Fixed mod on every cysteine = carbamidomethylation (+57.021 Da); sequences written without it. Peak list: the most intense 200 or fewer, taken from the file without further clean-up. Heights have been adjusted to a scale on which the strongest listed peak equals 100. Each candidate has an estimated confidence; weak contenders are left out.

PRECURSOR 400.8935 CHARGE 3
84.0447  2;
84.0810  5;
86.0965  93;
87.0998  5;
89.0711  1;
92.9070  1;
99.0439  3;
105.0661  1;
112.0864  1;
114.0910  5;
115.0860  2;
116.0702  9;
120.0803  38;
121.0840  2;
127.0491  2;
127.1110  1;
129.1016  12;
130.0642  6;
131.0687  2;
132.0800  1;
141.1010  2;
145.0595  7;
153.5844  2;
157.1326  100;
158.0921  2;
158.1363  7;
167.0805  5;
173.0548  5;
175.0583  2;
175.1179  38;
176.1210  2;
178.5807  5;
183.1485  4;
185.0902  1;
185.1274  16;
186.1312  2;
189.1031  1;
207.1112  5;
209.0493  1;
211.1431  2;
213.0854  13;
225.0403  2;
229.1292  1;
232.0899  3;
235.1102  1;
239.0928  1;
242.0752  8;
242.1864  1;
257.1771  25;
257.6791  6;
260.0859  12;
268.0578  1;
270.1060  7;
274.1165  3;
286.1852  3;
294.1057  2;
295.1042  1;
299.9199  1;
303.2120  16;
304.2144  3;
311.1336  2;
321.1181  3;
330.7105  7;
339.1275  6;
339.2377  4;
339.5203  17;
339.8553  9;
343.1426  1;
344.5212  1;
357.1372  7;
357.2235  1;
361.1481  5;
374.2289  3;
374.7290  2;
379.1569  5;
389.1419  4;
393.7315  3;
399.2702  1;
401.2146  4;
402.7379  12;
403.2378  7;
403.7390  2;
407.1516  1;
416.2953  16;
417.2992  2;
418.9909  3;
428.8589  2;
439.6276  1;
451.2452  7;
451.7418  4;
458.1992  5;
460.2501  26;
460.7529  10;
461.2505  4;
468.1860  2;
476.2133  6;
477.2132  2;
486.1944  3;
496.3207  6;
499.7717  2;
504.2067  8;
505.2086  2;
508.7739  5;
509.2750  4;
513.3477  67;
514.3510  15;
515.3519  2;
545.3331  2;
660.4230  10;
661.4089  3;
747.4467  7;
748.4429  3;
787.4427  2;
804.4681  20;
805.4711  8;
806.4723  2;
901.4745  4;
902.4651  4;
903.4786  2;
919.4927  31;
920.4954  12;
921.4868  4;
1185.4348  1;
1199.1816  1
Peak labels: 416.2953 y3, 660.4230 y5, 330.7105 y5(2+), 747.4467 y6, 374.2289 y6(2+), 804.4681 y7, 402.7379 y7(2+), 919.4927 y8, 460.2501 y8(2+), 508.7739 y9(2+), 339.5203 y9(3+), 185.1274 b2, 129.1016 y1-18, 399.2702 y3-17, 787.4427 y7-17, 393.7315 y7-18(2+), 901.4745 y8-18, 902.4651 y8-17, 451.2452 y8-18(2+), 499.7717 y9-18(2+), 157.1326 a2, 127.0491 internal GS-18, 145.0595 internal GS, 173.0548 internal DG, 183.1485 internal LP-28, 185.0902 internal PD-28, 211.1431 internal LP, 213.0854 internal PD, 242.0752 internal DGS-18, 260.0859 internal DGS, 270.1060 internal PDG, 357.1372 internal PDGS, 84.0810 imm K-17, 86.0965 imm L/I, 112.0864 imm R-17, 87.0998 imm L/I iso1, 158.1363 a2 iso1, 186.1312 b2 iso1, 339.8553 y9(3+) iso1, 374.7290 y6(2+) iso1, 403.2378 y7(2+) iso1, 403.7390 y7(2+) iso2, 417.2992 y3 iso1, 460.7529 y8(2+) iso1, 461.2505 y8(2+) iso2, 509.2750 y9(2+) iso1, 805.4711 y7 iso1, 806.4723 y7 iso2, 920.4954 y8 iso1
Candidates, best first:
  ALPDGSMIRLK | almost certain
Mods: none
Monoisotopic mass: 1199.6696 Da
Error: -9.1 ppm
Share of listed intensity explained: 58%
Backbone bonds with an ion: 6 of 10
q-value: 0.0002
Organism: Nitrospira moscoviensis
Measured neutral mass: 1199.659 Da

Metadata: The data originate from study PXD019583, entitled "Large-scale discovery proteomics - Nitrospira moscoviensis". organism=Nitrospira moscoviensis. The peptides result from digestion with trypsin. The mass spectrometer was Q Exactive.